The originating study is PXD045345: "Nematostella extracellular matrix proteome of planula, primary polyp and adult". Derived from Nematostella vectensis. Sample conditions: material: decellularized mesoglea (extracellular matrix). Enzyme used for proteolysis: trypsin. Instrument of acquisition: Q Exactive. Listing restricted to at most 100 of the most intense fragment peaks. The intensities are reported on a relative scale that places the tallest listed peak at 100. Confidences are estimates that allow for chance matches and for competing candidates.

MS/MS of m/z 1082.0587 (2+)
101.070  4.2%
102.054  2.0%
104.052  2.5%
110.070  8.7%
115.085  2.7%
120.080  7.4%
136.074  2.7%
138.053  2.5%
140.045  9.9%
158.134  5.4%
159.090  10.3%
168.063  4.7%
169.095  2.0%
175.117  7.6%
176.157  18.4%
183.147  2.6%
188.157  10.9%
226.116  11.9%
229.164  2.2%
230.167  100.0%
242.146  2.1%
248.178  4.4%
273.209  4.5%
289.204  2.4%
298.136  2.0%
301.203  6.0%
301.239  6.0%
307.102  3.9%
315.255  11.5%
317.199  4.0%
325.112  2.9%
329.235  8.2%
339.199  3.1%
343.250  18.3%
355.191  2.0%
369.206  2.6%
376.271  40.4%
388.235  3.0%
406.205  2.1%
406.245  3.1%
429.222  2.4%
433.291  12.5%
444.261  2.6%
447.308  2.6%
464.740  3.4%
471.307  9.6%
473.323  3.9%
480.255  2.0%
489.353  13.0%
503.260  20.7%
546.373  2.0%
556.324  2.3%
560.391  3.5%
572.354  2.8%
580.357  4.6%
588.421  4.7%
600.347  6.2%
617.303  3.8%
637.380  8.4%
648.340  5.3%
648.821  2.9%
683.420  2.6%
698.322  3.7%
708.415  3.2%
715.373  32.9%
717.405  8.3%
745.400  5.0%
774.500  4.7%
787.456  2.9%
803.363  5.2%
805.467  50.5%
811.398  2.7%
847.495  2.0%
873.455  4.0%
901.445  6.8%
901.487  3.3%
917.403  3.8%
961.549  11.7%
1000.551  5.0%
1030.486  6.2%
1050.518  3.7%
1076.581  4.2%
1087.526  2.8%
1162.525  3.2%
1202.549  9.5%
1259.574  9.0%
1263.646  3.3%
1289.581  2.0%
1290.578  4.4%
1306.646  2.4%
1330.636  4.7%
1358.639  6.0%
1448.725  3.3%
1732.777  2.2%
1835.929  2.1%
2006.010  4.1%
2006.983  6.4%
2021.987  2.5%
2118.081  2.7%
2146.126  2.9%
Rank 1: [TMT6plex]-LQEDWWDGVPAGFGK[TMT6plex] - very high, 99%
Mods: a TMT 6/10/11-plex tag on the N-terminus and a TMT 6/10/11-plex tag on K15
Taxon: Nematostella vectensis
Neutral mass: 2162.103 Da
Order not shown by the fragments: none
Fragment matches: 101.070 -> Imm-Q, 102.054 -> Imm-E, 120.080 -> Imm-F, 159.090 -> Imm-W, 226.116 -> int PAG, 230.167 -> tag ion, 315.255 -> a1, 343.250 -> b1, 376.271 -> y1, 433.291 -> y2, 444.261 -> y7-NH3^2, 471.307 -> b2, 572.354 -> a3, 580.357 -> y3, 600.347 -> b3, 637.380 -> y4, 708.415 -> y5, 715.373 -> b4, 805.467 -> y6, 873.455 -> a5, 901.445 -> b5, 961.549 -> y8, 1076.581 -> y9, 1087.526 -> b6, 1202.549 -> b7, 1259.574 -> b8, 1330.636 -> a9, 1358.639 -> b9, 1448.725 -> y11